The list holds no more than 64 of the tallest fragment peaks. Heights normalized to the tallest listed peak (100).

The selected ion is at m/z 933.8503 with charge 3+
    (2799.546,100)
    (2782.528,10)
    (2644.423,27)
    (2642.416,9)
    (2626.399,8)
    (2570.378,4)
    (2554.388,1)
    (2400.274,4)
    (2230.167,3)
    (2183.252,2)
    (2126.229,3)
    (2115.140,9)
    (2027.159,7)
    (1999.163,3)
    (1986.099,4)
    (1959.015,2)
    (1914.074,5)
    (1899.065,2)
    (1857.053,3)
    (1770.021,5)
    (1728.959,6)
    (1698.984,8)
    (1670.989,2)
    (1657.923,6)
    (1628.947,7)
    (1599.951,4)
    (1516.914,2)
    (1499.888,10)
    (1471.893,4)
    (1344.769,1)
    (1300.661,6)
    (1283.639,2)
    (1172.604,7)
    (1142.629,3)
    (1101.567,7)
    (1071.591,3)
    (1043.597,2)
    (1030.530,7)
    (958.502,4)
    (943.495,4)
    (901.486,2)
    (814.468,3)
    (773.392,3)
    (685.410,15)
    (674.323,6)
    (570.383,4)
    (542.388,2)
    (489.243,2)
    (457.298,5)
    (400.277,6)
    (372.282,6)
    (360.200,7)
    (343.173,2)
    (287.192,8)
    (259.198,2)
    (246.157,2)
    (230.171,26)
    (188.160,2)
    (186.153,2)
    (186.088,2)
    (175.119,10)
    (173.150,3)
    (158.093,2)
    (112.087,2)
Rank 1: [TMT6plex]-GLGLDESGLAK[TMT6plex]QAASGLVGQENAR
Confidence: 0.99
Formula: C113[13C]8H205N33[15N]2O40
Monoisotopic mass: 2798.5292 Da
Error: -0.1 ppm
Matched intensity: 81%
Taxon: Homo sapiens
Precursor neutral mass: 2798.529 Da
Peaks accounted for:
- 175.119: y1 +R
- 246.157: y2 +A
- 360.200: y3 +N
- 489.243: y4 +E
- 674.323: y6 +GQ
- 773.392: y7 +V
- 943.495: y9 +GL
- 1030.530: y10 +S
- 1101.567: y11 +A
- 1172.604: y12 +A
- 1300.661: y13 +Q
- 1657.923: y14 +K[TMT6plex]
- 1728.959: y15 +A
- 1899.065: y17 +GL
- 1986.099: y18 +S
- 2115.140: y19 +E
- 2230.167: y20 +D
- 2400.274: y22 +GL
- 287.192: b1 +[TMT6plex]-G
- 400.277: b2 +L
- 457.298: b3 +G
- 570.383: b4 +L
- 685.410: b5 +D
- 901.486: b7 +ES
- 958.502: b8 +G
- 1071.591: b9 +L
- 1142.629: b10 +A
- 1499.888: b11 +K[TMT6plex]
- 1698.984: b13 +QA
- 1770.021: b14 +A
- 1857.053: b15 +S
- 1914.074: b16 +G
- 2027.159: b17 +L
- 2126.229: b18 +V
- 2183.252: b19 +G
- 2554.388: b22 +QEN
- 158.093: y1-NH3
- 343.173: y3-NH3
- 1283.639: y13-NH3
- 259.198: a1
- 372.282: a2
- 542.388: a4
- 1043.597: a9
- 1471.893: a11
- 1670.989: a13
- 1999.163: a17
- 2799.546: precursor
- 186.088: internal GQ
- 112.087: imm(R-NH3)
- 230.171: intact tag

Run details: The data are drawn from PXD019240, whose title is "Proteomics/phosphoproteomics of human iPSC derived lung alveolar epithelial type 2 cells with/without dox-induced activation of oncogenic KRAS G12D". In terms of species, the sample is from Homo sapiens. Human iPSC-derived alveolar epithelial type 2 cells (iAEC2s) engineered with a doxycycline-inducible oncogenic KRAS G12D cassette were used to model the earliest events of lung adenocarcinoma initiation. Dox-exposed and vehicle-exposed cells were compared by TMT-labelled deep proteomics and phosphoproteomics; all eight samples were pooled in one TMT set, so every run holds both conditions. The protease here was trypsin. The instrument was Q Exactive HF-X. Peaks come from MaxQuant's processed lists, in which most multiply charged fragments are given as 1+.